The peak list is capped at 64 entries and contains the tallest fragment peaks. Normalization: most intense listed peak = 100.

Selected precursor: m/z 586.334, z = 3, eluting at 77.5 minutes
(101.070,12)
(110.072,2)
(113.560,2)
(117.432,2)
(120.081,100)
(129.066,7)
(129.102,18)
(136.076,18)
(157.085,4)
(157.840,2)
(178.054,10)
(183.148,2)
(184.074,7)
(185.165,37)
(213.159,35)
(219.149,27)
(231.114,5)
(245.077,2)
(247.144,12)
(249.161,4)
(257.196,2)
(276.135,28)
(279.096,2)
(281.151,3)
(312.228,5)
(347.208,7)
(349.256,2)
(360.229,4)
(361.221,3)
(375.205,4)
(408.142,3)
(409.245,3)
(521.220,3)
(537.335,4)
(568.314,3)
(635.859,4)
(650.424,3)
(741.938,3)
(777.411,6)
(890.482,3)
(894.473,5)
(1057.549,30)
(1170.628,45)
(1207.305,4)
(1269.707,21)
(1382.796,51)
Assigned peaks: 281.151 is y2 | 409.245 is y3 | 537.335 is y4 | 650.424 is y5 | 1057.549 is y8 | 1170.628 is y9 | 1269.707 is y10 | 1382.796 is y11 | 129.066 is b2 | 276.135 is b3 | 375.205 is b4 | 101.070 is a2 | 347.208 is a4 | 185.165 is internal-VL-28 | 213.159 is internal-VL | 219.149 is internal-FV-28 | 245.077 is internal-DE | 247.144 is internal-FV | 257.196 is internal-KK | 279.096 is internal-YD | 312.228 is internal-VLV | 360.229 is internal-FVL | 408.142 is internal-YDE | 120.081 is imm(F) | 136.076 is imm(Y)
Ranking: {"GAFVLVLYDEIKKYV": "confident"}
Modified residues: none
Calculated monoisotopic mass: 1755.9811 Da
Share of listed intensity explained: 83%
Cleavages seen: 10 of 14

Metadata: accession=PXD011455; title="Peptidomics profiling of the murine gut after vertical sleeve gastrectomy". This one is from Mus musculus. Sample conditions: extract: 80% acetonitrile supernatant, HLB solid phase extraction, reduced and alkylated peptides. The peptides went into the measurement without being digested by a protease. What were the spectra measured on? Q Exactive.